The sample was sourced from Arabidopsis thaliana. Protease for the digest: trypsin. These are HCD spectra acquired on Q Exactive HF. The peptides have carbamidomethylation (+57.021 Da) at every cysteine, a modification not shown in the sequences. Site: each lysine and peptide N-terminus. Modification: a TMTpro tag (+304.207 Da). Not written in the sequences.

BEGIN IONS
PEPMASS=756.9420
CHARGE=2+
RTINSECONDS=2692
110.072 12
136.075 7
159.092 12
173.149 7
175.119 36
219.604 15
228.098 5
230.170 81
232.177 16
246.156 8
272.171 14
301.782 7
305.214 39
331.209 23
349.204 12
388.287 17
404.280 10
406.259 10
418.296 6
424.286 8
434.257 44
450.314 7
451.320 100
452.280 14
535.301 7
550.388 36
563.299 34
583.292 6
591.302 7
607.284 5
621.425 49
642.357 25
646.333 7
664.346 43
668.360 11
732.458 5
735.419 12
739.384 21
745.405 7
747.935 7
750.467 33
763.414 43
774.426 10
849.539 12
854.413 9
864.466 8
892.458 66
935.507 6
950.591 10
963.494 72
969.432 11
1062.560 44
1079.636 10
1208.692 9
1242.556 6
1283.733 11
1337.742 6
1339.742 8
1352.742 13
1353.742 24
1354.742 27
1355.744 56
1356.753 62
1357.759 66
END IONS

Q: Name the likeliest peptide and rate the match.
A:
#1 EETVEAVK (prob. 0.99)

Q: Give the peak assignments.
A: 451.320 y1 | 963.494 b6 | 892.458 b5 | 621.425 y3 | 434.257 b1 | 1062.560 b7 | 763.414 b4 | 664.346 b3 | 305.214 cleaved tag | 550.388 y2 | 563.299 b2 | 750.467 y4 | 849.539 y5 | 735.419 a4 | 950.591 y6 | 406.259 a1 | 864.466 a5 | 745.405 b4-18 | 646.333 b3-18 | 535.301 a2 | 747.935 prec-18(2+) | 732.458 y4-18

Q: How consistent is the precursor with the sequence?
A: The error is +0.2 ppm, given a calculated m/z of 756.9419.

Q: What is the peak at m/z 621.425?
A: The identity of the m/z 621.425 peak is y3: the last 3 residues (AVK), charge 1+.